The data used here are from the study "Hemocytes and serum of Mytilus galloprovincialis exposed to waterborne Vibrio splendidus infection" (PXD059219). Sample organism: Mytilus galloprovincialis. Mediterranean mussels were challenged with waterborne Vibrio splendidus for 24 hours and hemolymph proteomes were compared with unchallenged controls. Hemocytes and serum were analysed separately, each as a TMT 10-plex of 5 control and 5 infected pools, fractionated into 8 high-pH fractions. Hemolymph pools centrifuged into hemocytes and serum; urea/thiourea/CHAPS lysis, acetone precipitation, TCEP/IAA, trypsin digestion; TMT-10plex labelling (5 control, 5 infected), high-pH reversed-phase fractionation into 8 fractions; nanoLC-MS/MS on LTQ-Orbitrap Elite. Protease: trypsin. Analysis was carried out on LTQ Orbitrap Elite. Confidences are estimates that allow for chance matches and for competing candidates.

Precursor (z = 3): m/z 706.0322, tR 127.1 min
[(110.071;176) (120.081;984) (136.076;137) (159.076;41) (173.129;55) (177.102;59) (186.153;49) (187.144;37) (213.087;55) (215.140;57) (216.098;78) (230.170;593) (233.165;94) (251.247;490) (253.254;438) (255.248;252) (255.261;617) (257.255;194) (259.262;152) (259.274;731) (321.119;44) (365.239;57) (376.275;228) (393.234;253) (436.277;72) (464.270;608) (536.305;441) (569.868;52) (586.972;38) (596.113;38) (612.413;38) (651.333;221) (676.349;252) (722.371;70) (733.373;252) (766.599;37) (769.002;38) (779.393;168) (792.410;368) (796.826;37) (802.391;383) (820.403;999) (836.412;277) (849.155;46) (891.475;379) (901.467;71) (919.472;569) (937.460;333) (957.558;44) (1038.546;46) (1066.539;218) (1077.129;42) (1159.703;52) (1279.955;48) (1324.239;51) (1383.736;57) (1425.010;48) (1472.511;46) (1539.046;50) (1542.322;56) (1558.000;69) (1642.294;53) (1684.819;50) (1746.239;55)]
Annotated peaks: 376.275 [y1 +K(tmt)], 536.305 [y2 +C(cam)], 651.333 [y3 +D], 722.371 [y4 +A], 779.393 [y5 +G], 836.412 [y6 +G], 937.460 [y7 +T], 393.234 [b1 +(tmt)-Y], 464.270 [b2 +A], 676.349 [b4 +PD], 733.373 [b5 +G], 820.403 [b6 +S], 919.472 [b7 +V], 1066.539 [b8 +F], 802.391 [b6-H2O], 901.467 [b7-H2O], 365.239 [a1], 436.277 [a2], 792.410 [a6], 891.475 [a7], 1038.546 [a8], 159.076 [TG internal], 187.144 [IT-CO internal], 213.087 [PD internal], 215.140 [IT internal], 216.098 [TGG internal], 120.081 [imm. F], 136.076 [imm. Y], 230.170 [cleaved tag]
Peptide: (tmt)-YAPDGSVFITGGADC(cam)K(tmt) [99%]
Modified residues: a TMT 6/10/11-plex tag on the N-terminus, carbamidomethylation on C15 and a TMT 6/10/11-plex tag on K16; Formula: C88[13C]8H148N20[15N]2O29S; Explained intensity: 65%; Backbone bonds with an ion: 14 of 15; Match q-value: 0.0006; Protein: Actin-interacting protein 1 (MGAL_10B076930, A0A8B6HDB4); Organism: Mytilus galloprovincialis; Neutral mass: 2115.075 Da; Residues whose order the peaks leave open: P3-D4